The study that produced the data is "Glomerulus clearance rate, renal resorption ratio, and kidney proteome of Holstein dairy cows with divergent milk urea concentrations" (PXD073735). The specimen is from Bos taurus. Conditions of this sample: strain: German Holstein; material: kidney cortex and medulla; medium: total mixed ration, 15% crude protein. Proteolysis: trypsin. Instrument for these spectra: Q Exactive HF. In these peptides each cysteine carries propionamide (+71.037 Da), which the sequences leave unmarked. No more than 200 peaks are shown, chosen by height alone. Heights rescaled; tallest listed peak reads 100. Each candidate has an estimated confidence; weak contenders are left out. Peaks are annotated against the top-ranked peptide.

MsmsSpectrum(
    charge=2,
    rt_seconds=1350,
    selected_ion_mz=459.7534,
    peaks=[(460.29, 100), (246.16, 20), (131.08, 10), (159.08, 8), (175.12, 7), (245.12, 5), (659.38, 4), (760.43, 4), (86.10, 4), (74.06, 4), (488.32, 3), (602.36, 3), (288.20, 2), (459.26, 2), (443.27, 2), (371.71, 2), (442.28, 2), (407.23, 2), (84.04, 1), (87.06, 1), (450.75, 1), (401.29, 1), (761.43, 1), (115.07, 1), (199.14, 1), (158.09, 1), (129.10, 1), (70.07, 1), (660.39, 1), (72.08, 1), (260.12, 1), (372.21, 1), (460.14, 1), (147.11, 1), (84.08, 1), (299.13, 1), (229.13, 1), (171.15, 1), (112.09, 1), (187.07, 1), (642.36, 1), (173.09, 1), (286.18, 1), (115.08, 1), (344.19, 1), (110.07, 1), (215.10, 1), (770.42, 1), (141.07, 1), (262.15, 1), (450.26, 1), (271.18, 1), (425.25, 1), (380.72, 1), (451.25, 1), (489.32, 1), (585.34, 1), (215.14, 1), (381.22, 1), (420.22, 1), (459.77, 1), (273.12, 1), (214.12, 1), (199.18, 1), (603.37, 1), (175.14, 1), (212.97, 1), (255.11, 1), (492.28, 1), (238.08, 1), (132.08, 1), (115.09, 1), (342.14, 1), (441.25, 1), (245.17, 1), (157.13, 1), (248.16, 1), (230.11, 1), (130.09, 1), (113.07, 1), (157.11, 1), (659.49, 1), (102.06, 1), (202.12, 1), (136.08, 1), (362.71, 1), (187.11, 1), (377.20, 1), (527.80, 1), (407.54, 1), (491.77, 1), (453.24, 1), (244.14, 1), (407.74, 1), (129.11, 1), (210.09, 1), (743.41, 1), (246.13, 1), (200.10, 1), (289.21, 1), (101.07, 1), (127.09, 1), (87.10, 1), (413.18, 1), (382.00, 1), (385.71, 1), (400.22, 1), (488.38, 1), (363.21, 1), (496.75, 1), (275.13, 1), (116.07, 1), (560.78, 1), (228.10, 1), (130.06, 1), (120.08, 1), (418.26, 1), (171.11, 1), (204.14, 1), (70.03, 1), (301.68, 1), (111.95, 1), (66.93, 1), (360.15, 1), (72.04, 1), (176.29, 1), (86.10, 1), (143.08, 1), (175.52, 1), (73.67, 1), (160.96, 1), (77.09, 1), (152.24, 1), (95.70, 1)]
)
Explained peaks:
y1+ +R: 175.12
y2+ +L: 288.20
y3+ +I: 401.29
y4+ +S: 488.32
y5+ +N: 602.36
y5++: 301.68
y6+ +G: 659.38
y7+ +T: 760.43
y7++: 380.72
b2+ +SA: 159.08
b3+ +T: 260.12
y1-H2O+: 157.11
y1-NH3+: 158.09
y2-NH3+: 271.18
y5-NH3+: 585.34
y6-NH3+: 642.36
y7-NH3+: 743.41
y7-H2O++: 371.71
y8-H2O++: 407.23
b2-H2O+: 141.07
b4-H2O+: 299.13
b5-H2O+: 413.18
a2+: 131.08
parent-H2O++: 450.75
AT internal: 173.09
ATG internal: 230.11
TGN-H2O internal: 255.11
TGN internal: 273.12
TGNS internal: 360.15
imm T: 74.06
imm L/I: 86.10
imm N: 87.06
imm R-NH3: 112.09
imm R: 129.11
imm L/I 13C: 87.10
a2+ 13C: 132.08
y2+ 13C: 289.21
y7++ 13C: 381.22
parent-H2O++ 13C: 451.25
y4+ 13C: 489.32
y5+ 13C: 603.37
y6+ 13C: 660.39
y7+ 13C: 761.43
Interpretation: SATGNSILR (prob. 0.99)
Calculated monoisotopic mass: 917.4930 Da
Precursor mass error: -0.9 ppm
Matched intensity: 30%
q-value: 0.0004
Observed mass: 917.492 Da